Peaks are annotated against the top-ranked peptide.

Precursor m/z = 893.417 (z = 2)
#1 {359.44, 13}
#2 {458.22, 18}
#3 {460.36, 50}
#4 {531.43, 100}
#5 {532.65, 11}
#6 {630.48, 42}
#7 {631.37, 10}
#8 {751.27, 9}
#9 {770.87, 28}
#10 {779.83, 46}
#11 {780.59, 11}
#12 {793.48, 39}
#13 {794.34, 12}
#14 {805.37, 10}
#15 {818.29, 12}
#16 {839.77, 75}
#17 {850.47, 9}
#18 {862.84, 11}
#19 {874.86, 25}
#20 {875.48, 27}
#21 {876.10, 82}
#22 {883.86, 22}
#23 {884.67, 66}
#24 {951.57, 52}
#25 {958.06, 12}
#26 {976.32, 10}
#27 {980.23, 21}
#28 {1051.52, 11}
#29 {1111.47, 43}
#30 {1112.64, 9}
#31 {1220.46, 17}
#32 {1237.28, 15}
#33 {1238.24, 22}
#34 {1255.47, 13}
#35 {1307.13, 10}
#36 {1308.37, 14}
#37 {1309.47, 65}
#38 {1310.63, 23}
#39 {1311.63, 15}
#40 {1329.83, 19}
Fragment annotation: 359.44 y3; 460.36 y4; 531.43 y5; 630.48 y6; 793.48 y7; 951.57 y9; 1111.47 y10; 1329.83 y11; 779.83 y14^2; 1255.47 b11; 818.29 b7-NH3; 976.32 b9-NH3; 884.67 p-H2O^2; 631.37 y6+i; 794.34 y7+i; 1112.64 y10+i
Peptide candidates:
#1 LNGGDW[+31.9898]C[+57.0215]GTYVATIAR [90%]
Modifications: dioxidation on W6 and carbamidomethylation on C7 | Chemical formula: C76H116N22O26S | Calculated mass: 1784.8152 Da | Matched intensity: 49% | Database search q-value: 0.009 | Organism: Verticillium longisporum | Order not fixed by the main ion series: L1-N2, G3-D5, G8-T9, I14-R16

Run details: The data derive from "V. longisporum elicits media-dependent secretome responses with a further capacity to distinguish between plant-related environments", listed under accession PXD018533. Derived from Verticillium longisporum. Conditions of this sample: strain: Vl43; material: culture supernatant (exoproteome); medium: simulated xylem medium; time: 4 days in test medium after 4 days pre-culture. The sample was digested using trypsin. MS2 spectra: CID, acquired on LTQ Orbitrap Velos. Fragment masses are of low resolution, good to about 0.5 m/z.